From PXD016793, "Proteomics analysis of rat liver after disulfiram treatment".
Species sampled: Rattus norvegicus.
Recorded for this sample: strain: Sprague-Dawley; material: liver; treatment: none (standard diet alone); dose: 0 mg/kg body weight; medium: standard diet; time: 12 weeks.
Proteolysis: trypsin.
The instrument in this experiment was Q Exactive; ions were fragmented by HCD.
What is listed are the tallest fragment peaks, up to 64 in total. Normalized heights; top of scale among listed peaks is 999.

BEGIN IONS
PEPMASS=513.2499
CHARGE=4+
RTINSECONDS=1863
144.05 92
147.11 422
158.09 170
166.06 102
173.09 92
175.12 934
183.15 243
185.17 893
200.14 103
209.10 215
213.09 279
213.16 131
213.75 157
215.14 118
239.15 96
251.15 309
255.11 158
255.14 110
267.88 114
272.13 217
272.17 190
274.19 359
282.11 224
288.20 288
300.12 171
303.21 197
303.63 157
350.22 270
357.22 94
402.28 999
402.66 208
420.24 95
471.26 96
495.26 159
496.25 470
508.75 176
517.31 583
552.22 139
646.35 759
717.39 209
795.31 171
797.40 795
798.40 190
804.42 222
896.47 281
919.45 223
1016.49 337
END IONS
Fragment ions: 147.11 [y1+] | 303.21 [y2+] | 402.28 [y3+] | 517.31 [y4+] | 646.35 [y5+] | 717.39 [y6+] | 804.42 [y7+] | 919.45 [y8+] | 1016.49 [y9+] | 508.75 [y9++] | 213.16 [b2+] | 350.22 [b3+] | 185.17 [a2+] | 209.10 [int HA] | 213.09 [int PD] | 251.15 [int LH] | 282.11 [int PDS-H2O] | 300.12 [int PDS]
Top candidate: VLHAQC(cam)HSTPDSAEDVRK (prob. 0.99)
Modified residues: carbamidomethylation on C6 | Chemical formula: C84H136N28O30S | Error: +0.3 ppm | Backbone bonds with an ion: 11 of 17 | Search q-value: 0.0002 | Protein match: Alpha-2-HS-glycoprotein (Ahsg, P24090) | Location: 127-144 | Precursor neutral mass: 2048.970 Da | Order taken from the database: V1-L2, A4-T9